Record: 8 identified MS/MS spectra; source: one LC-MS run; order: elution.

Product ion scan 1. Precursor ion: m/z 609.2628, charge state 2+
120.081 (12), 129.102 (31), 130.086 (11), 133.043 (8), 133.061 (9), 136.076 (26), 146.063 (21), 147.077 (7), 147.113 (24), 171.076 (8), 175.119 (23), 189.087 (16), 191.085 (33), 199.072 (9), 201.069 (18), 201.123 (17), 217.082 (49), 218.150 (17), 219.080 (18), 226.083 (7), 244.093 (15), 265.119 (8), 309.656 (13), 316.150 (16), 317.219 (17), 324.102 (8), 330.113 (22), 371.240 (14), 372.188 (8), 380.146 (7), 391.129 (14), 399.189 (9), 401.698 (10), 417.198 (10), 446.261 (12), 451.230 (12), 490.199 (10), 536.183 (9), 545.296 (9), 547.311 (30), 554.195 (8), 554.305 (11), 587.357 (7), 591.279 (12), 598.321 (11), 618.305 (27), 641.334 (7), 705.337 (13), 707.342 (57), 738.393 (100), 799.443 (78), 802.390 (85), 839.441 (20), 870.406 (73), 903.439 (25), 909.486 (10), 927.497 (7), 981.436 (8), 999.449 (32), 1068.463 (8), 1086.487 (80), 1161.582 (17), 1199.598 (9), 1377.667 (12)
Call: MSEYC(+57.02)TEVAK
ID confidence: 99%
Other contenders: none
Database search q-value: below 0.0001; Measured neutral mass: 1216.511 Da
Identified fragments: 129.102 y1-18 | 130.086 y1-17 | 133.043 Imm-C(cam) | 136.076 Imm-Y | 147.113 y1 | 191.085 a2 | 201.069 b2-18 | 201.123 y2-17 | 218.150 y2 | 219.080 b2 | 317.219 y3 | 330.113 b3-18 | 380.146 int. SEY | 391.129 int. C(+57.02)TE | 446.261 y4 | 490.199 int. C(+57.02)TEV | 547.311 y5 | 554.195 int. EYC(+57.02)T | 707.342 y6 | 870.406 y7 | 981.436 y8-18 | 999.449 y8 | 1068.463 y9-18 | 1086.487 y9
Another precursor seems to contribute: TDVTPSPM(+15.99)AQR, 2+, precursor 609.79. Ions: 175.119 y1 | 217.082 b2 | 316.150 b3 | 417.198 b4 | 618.305 y5 | 705.337 y6 | 802.390 y7 | 903.439 y8

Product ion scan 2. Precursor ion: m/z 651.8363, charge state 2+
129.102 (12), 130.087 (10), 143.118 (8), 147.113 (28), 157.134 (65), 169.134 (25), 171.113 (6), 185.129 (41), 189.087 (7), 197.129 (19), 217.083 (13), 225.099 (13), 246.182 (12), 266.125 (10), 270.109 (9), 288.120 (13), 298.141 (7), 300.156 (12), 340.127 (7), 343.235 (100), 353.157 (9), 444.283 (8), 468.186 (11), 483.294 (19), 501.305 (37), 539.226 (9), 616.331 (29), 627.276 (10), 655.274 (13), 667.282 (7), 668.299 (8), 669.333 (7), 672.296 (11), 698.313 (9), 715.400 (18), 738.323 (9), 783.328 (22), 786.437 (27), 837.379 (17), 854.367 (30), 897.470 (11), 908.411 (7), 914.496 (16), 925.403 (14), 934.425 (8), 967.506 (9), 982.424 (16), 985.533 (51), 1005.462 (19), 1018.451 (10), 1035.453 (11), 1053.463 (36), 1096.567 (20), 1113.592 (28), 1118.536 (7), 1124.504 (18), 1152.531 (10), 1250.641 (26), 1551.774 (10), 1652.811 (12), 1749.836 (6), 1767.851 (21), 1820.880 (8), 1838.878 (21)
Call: ALIADDSQQVSR
ID confidence: 90%
Other contenders: none
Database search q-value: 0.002; Measured neutral mass: 1301.658 Da
Identified fragments: 157.134 a2 | 185.129 b2 | 934.425 y8 | 1005.462 y9 | 1118.536 y10
Another precursor seems to contribute: IADTVDSHQAQAVDGTPVK, 3+, precursor 651.33. Ions: 147.113 y1 | 246.182 y2 | 300.156 b3 | 343.235 y3 | 444.283 y4 | 501.305 y5 | 616.331 y6 | 715.400 y7 | 786.437 y8 | 914.496 y9 | 985.533 y10 | 1113.592 y11 | 1250.641 y12 | 1551.774 y15 | 1767.851 y17 | 1838.878 y18

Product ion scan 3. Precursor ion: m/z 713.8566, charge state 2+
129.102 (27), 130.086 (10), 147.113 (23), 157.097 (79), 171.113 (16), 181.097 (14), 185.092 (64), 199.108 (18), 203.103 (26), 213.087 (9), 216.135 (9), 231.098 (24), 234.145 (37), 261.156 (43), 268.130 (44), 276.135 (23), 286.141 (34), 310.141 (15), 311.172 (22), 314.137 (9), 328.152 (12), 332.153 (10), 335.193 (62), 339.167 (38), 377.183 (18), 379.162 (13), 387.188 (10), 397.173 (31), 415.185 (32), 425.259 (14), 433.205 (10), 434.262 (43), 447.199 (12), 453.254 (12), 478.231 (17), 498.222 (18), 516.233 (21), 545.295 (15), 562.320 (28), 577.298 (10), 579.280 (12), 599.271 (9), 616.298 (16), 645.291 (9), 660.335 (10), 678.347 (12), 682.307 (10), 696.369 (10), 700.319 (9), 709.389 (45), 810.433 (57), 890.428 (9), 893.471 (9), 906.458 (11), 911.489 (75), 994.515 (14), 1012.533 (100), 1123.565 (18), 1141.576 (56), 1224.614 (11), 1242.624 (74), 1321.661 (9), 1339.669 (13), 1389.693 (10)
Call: SPTETTTFQVTSK
ID confidence: 99%
Other contenders: none
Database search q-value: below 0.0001; Protein: Uncharacterized protein (g.10496, A0A1B6FNT3); Residues: 436-448; Measured neutral mass: 1425.699 Da
Identified fragments: 129.102 y1-18 | 130.086 y1-17 | 147.113 y1 | 157.097 a2 | 171.113 int. PT-28 | 181.097 int. PT-18 | 185.092 b2 | 199.108 int. PT | 203.103 int. TT | 213.087 int. TE-18 | 216.135 y2-18 | 231.098 int. TE | 234.145 y2 | 268.130 b3-18 | 276.135 int. FQ | 286.141 b3 | 310.141 int. PTE-18 | 328.152 int. PTE | 335.193 y3 | 377.183 int. TFQ | 387.188 a4 | 397.173 b4-18 | 415.185 b4 | 434.262 y4 | 478.231 int. TTFQ | 498.222 b5-18 | 516.233 b5 | 545.295 y5-17 | 562.320 y5 | 599.271 b6-18 | 700.319 b7-18 | 709.389 y6 | 810.433 y7 | 893.471 y8-18 | 911.489 y8 | 994.515 y9-18 | 1012.533 y9 | 1123.565 y10-18 | 1141.576 y10 | 1224.614 y11-18 | 1242.624 y11 | 1321.661 y12-18 | 1339.669 y12

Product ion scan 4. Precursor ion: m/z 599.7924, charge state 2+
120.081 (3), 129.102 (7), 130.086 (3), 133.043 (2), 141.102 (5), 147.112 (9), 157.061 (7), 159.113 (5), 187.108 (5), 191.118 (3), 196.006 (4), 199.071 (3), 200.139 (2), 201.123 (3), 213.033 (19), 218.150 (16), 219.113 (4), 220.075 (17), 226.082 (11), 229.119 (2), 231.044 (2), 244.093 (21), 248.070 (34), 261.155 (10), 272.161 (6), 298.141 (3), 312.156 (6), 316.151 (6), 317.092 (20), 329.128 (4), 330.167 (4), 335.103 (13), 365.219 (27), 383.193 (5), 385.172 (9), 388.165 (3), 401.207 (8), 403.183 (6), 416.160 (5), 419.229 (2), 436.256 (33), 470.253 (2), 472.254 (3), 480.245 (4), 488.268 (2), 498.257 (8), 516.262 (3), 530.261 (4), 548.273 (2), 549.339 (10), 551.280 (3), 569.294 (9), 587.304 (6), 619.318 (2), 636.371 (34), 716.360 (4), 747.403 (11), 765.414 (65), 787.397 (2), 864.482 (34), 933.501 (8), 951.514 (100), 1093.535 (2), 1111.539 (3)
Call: SC(+57.02)SVESIAFAK
ID confidence: 99%
Other contenders: none
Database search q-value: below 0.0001; Measured neutral mass: 1197.570 Da
Identified fragments: 120.081 Imm-F | 129.102 y1-18 | 130.086 y1-17 | 133.043 Imm-C(cam) | 147.112 y1 | 159.113 int. SV-28 | 187.108 int. SV | 191.118 int. AF-28 | 200.139 y2-18 | 201.123 y2-17 | 218.150 y2 | 219.113 int. AF | 220.075 a2 | 229.119 int. VE | 248.070 b2 | 272.161 int. SIA | 298.141 int. SVE-18 | 312.156 int. ESI-18 | 316.151 int. SVE | 317.092 b3-18 | 330.167 int. ESI | 335.103 b3 | 365.219 y3 | 403.183 int. SVES | 416.160 b4-18 | 419.229 y4-17 | 436.256 y4 | 549.339 y5 | 636.371 y6 | 747.403 y7-18 | 765.414 y7 | 864.482 y8 | 933.501 y9-18 | 951.514 y9 | 1093.535 y10-18 | 1111.539 y10

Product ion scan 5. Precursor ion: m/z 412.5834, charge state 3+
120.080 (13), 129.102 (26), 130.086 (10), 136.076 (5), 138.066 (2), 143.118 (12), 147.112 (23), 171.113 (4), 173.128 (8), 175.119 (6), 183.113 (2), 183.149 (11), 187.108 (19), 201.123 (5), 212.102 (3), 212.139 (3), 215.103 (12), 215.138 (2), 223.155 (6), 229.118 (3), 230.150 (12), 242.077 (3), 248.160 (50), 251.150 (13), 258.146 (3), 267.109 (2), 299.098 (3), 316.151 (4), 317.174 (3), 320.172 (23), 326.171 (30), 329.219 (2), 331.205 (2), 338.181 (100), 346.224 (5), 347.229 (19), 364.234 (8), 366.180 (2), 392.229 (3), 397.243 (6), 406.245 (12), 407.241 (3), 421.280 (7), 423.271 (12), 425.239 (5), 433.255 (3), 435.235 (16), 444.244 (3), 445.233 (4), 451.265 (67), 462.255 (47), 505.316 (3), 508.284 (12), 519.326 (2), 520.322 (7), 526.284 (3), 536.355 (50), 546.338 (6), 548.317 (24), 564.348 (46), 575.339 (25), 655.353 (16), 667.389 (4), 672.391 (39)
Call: SLHILPLDVTK
ID confidence: 99%
Other contenders: none
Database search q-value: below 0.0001; Protein: Short-chain dehydrogenase (g.27318, A0A1B6F671); Residues: 54-64; Measured neutral mass: 1234.728 Da
Identified fragments: 129.102 y1-18 | 130.086 y1-17 | 147.112 y1 | 173.128 a2 | 183.113 b2-18 | 187.108 int. DV-28 | 201.123 b2 | 215.103 int. DV | 223.155 int. LH-28 | 229.118 int. LD | 230.150 y2-18 | 248.160 y2 | 251.150 int. LH | 316.151 int. DVT | 320.172 b3-18 | 326.171 int. PLD | 329.219 y3-18 | 331.205 b6(2+) | 338.181 b3 | 347.229 y3 | 364.234 int. LHI | 423.271 a4 | 425.239 int. PLDV | 433.255 b4-18 | 444.244 y4-18 | 445.233 y4-17 | 451.265 b4 | 462.255 y4 | 526.284 int. PLDVT | 536.355 a5 | 546.338 b5-18 | 564.348 b5 | 575.339 y5 | 672.391 y6

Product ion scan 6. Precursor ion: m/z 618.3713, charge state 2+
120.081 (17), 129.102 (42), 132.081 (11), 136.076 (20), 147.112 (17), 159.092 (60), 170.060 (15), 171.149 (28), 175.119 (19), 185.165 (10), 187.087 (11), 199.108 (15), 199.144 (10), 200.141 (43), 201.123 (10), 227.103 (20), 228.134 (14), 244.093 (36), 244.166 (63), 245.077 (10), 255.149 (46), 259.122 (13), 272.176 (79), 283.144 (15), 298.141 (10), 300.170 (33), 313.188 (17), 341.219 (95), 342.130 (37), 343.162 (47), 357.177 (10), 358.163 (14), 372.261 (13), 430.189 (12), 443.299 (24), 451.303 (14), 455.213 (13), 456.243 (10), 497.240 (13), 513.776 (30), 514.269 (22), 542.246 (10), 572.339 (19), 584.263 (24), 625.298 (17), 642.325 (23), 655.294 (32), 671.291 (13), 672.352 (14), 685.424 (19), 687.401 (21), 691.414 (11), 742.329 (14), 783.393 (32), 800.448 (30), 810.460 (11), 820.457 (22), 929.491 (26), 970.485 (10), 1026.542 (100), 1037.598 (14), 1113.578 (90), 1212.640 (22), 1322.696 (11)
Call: VVNIENIIPPK
ID confidence: 99%
Other contenders: none
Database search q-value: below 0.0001; Protein: Tetratricopeptide repeat protein 18 (g.25159, A0A1B6GW01); Residues: 30-40; Measured neutral mass: 1234.728 Da
Identified fragments: 129.102 y1-18 | 147.112 y1 | 171.149 a2 | 199.144 b2 | 244.166 y2 | 313.188 b3 | 341.219 y3 | 1037.598 y9

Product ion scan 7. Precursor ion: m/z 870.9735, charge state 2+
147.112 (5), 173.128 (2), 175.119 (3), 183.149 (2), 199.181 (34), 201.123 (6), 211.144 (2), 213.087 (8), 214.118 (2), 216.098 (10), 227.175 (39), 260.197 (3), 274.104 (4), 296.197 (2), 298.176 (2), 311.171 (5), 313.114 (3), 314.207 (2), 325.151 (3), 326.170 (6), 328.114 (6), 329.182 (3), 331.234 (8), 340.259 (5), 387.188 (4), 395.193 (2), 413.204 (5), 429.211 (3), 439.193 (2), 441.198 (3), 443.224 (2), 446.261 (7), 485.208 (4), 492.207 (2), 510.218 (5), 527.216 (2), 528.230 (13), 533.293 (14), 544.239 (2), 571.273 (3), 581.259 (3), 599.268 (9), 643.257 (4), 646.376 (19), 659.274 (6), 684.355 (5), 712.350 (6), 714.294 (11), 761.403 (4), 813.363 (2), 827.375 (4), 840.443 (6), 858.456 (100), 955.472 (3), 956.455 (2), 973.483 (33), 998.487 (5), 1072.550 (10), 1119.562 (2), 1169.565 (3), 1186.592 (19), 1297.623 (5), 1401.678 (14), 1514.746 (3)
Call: LLLSQNVDPDLSDALK
ID confidence: 99%
Other contenders: none
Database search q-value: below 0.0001; Measured neutral mass: 1739.932 Da
Identified fragments: 147.112 y1 | 173.128 int. LS-28 | 199.181 a2 | 201.123 int. LS | 213.087 int. DP | 214.118 int. NV | 216.098 int. SQ | 227.175 b2 | 260.197 y2 | 274.104 int. SDA | 311.171 int. LSQ-18 | 314.207 y3-17 | 326.170 int. PDL | 328.114 int. DPD | 329.182 int. LSQ | 331.234 y3 | 340.259 b3 | 387.188 int. LSDA | 413.204 int. PDLS | 429.211 int. SQNV | 441.198 int. DPDL | 443.224 int. LSQN | 446.261 y4 | 528.230 int. PDLSD | 533.293 y5 | 599.268 int. PDLSDA | 646.376 y6 | 761.403 y7 | 840.443 y8-18 | 858.456 y8 | 955.472 y9-18 | 956.455 y9-17 | 973.483 y9 | 1072.550 y10 | 1169.565 y11-17 | 1186.592 y11 | 1297.623 y12-17 | 1401.678 y13

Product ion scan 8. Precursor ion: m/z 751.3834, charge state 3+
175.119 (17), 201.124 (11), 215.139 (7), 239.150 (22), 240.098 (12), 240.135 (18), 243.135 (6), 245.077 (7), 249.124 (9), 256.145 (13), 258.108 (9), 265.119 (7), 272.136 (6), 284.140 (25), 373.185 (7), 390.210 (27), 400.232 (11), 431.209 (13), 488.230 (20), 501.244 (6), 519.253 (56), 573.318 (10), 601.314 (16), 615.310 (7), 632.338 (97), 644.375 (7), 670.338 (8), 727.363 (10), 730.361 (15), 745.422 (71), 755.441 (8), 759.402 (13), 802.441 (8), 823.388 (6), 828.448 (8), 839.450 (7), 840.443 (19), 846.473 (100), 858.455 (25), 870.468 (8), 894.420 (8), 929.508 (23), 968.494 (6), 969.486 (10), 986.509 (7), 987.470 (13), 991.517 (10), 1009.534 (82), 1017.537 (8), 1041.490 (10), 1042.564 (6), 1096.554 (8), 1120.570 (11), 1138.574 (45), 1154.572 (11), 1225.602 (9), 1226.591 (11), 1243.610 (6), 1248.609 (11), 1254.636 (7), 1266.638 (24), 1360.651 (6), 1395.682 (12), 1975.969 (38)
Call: QKPWFGIEQEYTLLETNR
ID confidence: 99%
Other contenders: none
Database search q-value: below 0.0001; Protein: Glutamine synthetase (g.12758, A0A1B6FKB6); Residues: 158-175; Measured neutral mass: 2251.128 Da
Identified fragments: 175.119 y1 | 215.139 int. TL | 239.150 b2-18 | 240.098 int. EQ-18 | 240.135 b2-17 | 243.135 int. IE | 256.145 int. PW-28 | 258.108 int. EQ | 265.119 int. YT | 272.136 y2-17 | 284.140 int. PW | 373.185 y3-17 | 390.210 y3 | 431.209 int. PWF | 488.230 int. PWFG | 501.244 y4-18 | 519.253 y4 | 601.314 int. PWFGI | 615.310 y5-17 | 632.338 y5 | 670.338 b5-17 | 727.363 b6-17 | 730.361 int. PWFGIE | 745.422 y6 | 839.450 b7-18 | 840.443 b7-17 | 846.473 y7 | 858.455 b14-18(2+) | 968.494 b8-18 | 969.486 b8-17 | 986.509 b8 | 991.517 y8-18 | 1009.534 y8 | 1096.554 b9-18 | 1120.570 y9-18 | 1138.574 y9 | 1225.602 b10-18 | 1226.591 b10-17 | 1243.610 b10 | 1266.638 y10 | 1395.682 y11
Another precursor seems to contribute: EFPC(+57.02)RPGQTYFDELLPGAR, 3+, precursor 751.70. Ions: 400.232 y4 | 755.441 y7 | 870.468 y8 | 1017.537 y9

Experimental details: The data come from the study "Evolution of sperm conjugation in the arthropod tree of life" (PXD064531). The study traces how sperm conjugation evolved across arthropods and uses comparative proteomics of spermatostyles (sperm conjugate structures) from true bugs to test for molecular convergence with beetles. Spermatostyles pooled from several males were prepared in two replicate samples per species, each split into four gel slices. Conditions of this sample: organism: Cuerna striata; material: spermatostyles (pooled from several males); extract: SDS-PAGE gel slice, in-gel tryptic digest; fraction: gel slice 2. Digestion protease: trypsin. The measurements were made on Orbitrap Fusion Lumos.